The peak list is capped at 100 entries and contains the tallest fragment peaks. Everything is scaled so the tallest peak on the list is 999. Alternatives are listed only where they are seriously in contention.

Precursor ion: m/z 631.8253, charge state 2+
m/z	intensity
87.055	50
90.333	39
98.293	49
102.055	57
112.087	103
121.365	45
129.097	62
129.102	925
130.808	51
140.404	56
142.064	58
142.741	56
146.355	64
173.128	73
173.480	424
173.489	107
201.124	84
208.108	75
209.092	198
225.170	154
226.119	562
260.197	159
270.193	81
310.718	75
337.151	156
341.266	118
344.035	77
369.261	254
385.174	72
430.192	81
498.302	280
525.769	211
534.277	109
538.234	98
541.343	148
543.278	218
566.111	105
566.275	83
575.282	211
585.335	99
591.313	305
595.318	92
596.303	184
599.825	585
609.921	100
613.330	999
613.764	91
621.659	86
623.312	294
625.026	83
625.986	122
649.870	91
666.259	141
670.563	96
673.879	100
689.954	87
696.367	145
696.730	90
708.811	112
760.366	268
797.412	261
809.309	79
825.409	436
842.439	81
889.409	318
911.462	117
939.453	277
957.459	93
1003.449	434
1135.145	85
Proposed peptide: RLVEDM[+15.9949]ENKI (prob. 99%)
Mods: oxidation on M6
Theoretical neutral mass: 1261.6336 Da
Precursor error: +1.9 ppm
Cleavages seen: 8 of 9
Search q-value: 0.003
Protein's organism: Homo sapiens
Order not fixed by the main ion series: R1-L2
Marked peaks: y2 (260.197), b2 (270.193), b3 (369.261), b4 (498.302), b5 (613.330), b6 (760.366), b7 (889.409), b8 (1003.449), b9++ (566.275), b5-H2O (595.318), b5-NH3 (596.303), b6-CH4SO (696.367), b7-CH4SO (825.409), b8-CH4SO (939.453), a3 (341.266), a5 (585.335), prec-CH4SO++ (599.825), prec-NH3++ (623.312), N immonium (87.055), E immonium (102.055), R-NH3 immonium (112.087)

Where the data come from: The sample analysed here came from Homo sapiens. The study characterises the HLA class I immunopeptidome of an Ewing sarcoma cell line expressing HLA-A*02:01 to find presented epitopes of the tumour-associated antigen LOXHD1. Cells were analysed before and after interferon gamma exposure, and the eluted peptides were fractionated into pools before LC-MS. Conditions of this sample: run type: fraction series; strain: SK-N-MC expressing HLA-A*02:01; material: cells; health: Ewing sarcoma; treatment: interferon gamma; dose: 100 IU/mL; time: 24 h; extract: HLA class I peptides (bb7.2 immunoprecipitation); fraction: 8. Undigested sample; no protease applied. These are HCD spectra acquired on Orbitrap Fusion.